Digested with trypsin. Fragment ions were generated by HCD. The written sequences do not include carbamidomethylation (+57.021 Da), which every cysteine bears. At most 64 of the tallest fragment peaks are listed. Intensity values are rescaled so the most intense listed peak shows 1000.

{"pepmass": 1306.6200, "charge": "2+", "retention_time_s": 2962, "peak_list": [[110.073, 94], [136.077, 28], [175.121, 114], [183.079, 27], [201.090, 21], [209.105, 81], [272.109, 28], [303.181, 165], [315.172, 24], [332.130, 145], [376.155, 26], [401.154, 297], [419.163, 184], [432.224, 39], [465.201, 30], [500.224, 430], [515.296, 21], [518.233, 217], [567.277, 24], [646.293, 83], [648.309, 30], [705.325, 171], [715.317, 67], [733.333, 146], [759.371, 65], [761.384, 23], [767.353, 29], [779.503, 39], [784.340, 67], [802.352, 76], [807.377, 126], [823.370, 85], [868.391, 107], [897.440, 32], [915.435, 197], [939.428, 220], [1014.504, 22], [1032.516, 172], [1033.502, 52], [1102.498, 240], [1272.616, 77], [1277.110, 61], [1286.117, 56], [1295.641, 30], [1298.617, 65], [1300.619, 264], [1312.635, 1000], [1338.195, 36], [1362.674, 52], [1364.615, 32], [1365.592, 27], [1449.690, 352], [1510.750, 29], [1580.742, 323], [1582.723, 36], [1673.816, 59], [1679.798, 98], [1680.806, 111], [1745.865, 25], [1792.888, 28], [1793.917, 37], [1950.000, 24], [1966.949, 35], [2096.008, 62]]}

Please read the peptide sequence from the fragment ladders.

The precursor is at m/z 1306.6200, its charge is 2+, and its neutral mass is 2611.225 Da.

Take water plus a proton (19.018) as the start and read the y series from the C-terminus:
y1 175.121: +156.103 = R
y2 303.181: +128.060 = Q
y3 432.224: +129.043 = E
y ion 705.325: +273.101 = a gap that may be C(+57.02) + L/I, or S + W (this step gives no order)
y ion 868.391: +163.066 = Y
y ion 939.428: +71.037 = A
y ion 1102.498: +163.070 = Y
y ion 1312.635: +210.137 = a gap that may be L/I + P (this step gives no order)
y ion 1449.690: +137.055 = H
y ion 1580.742: +131.052 = M
y ion 1679.798: +99.056 = V
y ion 1792.888: +113.090 = L/I
y ion 1966.949: +174.061 = a mass that would fit S + S
Subtract the last y ion from the whole peptide (MH+): 645.28 = an unread stretch

b-ion ladder, read starting at the N-terminus, from a single proton (1.007):
b2 201.090: +200.083 = a gap that may be A + E (this step gives no order)
b3 332.130: +131.040 = M
b4 419.163: +87.033 = S
b5 518.233: +99.070 = V
b6 646.293: +128.060 = Q
b7 733.333: +87.040 = S
b ion 1032.516: +299.183 = a gap that may be L/I + W (this step gives no order)
b ion 1300.619: +268.103 = a gap that may be H + M (this step gives no order)
b ion 1510.750: +210.131 = a gap that may be L/I + P (this step gives no order)
b ion 1673.816: +163.066 = Y

Between the cleavages of b 733.333 and y 1792.888, by the precursor mass: 87.02 = S

Sequence with mass gaps: <gap 200.083>MSVQSSLVMH<gap 210.131>YAY<gap 273.101>EQR. Any L could be I.

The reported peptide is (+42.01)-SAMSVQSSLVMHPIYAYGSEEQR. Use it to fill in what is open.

The gap of 200.083 is (+42.01)-SA, calculated 200.080.
The gap of 210.131 is PI, calculated 210.137.
The gap of 273.101 is GSE, calculated 273.096.
Calculated mass 2611.205 Da; observed 2611.225 Da.

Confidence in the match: 99%
Interpreted peaks:
mz,ion
1312.635,y11
500.224,b5-H2O
1449.690,y12
1580.742,y13
401.154,b4-H2O
1300.619,b12
1102.498,y9
939.428,y8
518.233,b5
915.435,b9-H2O
419.163,b4
1032.516,b10
705.325,y6
303.181,y2
733.333,b7
332.130,b3
175.121,y1
1680.806,y14 M+1
868.391,y7
1679.798,y14
110.073,H immonium
646.293,b6
1272.616,a12
802.352,b8-H2O
715.317,b7-H2O
1673.816,b15
432.224,y3
1966.949,y17
648.309,y11-NH3(2+)
1510.750,b14
136.077,Y immonium
1792.888,y15
183.079,b2-H2O
315.172,internal SVQ
1014.504,b10-H2O
201.090,b2